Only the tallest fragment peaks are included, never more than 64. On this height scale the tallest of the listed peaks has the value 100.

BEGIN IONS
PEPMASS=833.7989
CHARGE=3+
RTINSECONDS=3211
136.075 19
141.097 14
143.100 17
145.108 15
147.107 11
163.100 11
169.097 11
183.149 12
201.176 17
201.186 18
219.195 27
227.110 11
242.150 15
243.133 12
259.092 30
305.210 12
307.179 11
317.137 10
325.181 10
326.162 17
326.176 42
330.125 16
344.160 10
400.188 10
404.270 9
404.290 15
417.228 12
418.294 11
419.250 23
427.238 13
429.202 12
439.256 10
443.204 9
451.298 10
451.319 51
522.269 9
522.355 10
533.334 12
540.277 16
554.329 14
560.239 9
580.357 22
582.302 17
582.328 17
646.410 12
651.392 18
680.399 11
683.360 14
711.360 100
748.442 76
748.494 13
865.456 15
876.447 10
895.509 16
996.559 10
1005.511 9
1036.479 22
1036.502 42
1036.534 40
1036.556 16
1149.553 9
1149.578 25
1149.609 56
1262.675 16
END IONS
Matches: {"(+304.21)-NYEPLDLIQLTFPAEK(+304.21)": 0.99}
Modified residues: an iTRAQ 8-plex tag on the N-terminus and an iTRAQ 8-plex tag on K16
Precursor error: -5.3 ppm
Explained intensity: 45%
Bond coverage: 12 of 15
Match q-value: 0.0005
Order taken from the database: P4-D6, Q9-L10
Fragment assignments:
136.075  immonium Y
169.097  internal PA
242.150  internal IQ
305.210  tag ion
419.250  b1
439.256  y5-H2O^2
451.319  y1
554.329  a2
580.357  y2
582.328  b2
651.392  y3
683.360  a3
711.360  b3
748.442  y4
895.509  y5
996.559  y6
1036.534  b6
1149.609  b7
1262.675  b8

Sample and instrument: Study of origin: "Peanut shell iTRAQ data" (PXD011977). Species sampled: Arachis hypogaea. Conditions of this sample: run type: fraction series; material: shell; extract: high-pH reversed-phase peptide fraction; itraq channels: mixed treatment conditions. Proteolytic enzyme: trypsin. The experiment used TripleTOF 5600 as its mass spectrometer.